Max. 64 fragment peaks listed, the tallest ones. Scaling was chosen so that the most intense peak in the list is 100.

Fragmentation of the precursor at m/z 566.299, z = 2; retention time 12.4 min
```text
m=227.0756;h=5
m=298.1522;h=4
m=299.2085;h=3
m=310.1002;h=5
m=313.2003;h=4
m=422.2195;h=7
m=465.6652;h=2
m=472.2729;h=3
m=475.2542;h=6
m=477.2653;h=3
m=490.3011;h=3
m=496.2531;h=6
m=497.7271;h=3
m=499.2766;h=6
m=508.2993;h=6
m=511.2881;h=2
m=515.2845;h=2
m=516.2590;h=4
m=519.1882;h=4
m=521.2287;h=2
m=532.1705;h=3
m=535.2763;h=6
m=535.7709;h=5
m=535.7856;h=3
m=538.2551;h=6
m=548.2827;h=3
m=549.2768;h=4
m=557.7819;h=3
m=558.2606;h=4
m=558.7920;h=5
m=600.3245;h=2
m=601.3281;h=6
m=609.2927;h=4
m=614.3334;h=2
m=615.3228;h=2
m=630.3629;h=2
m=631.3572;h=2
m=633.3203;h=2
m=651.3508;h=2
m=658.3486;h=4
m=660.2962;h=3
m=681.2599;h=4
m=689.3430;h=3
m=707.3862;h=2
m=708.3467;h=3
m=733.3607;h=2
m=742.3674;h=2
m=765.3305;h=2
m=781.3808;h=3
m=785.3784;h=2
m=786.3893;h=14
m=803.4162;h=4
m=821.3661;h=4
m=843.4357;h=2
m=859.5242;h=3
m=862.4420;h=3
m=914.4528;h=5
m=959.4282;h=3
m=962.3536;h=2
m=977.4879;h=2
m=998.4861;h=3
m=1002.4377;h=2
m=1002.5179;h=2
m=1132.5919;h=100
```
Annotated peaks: y4 = 475.2542 | y6 = 633.3203 | b3 = 313.2003 | b4 = 499.2766 | b5 = 600.3245 | b7 = 786.3893 | b8 = 914.4528 | prec-NH3++ = 557.7819
Top candidate: GRVWTGEQAK
ID confidence: strong
Calculated mass: 1130.5833 Da | Intensity explained: 13% | Cleavages seen: 6 of 9 | Protein match: Signal peptide peptidase A (sppA, A0A0H3C8B4) | Position in protein: 488-497 | Protein's organism: Caulobacter vibrioides | Neutral mass: 1130.583 Da

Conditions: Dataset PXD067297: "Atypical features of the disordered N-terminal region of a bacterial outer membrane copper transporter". Species sampled: Caulobacter vibrioides NA1000. Caulobacter vibrioides strains with mutated or truncated PcoB (outer membrane copper transporter) and PcoA were compared by proteomics of periplasmic/outer membrane fractions. The study asks how the PcoB N-terminal domain affects PcoA and PcoB abundance and stability. Experimental condition: strain: NA1000; medium: PYE. Protease used: trypsin. Instrument: timsTOF Pro.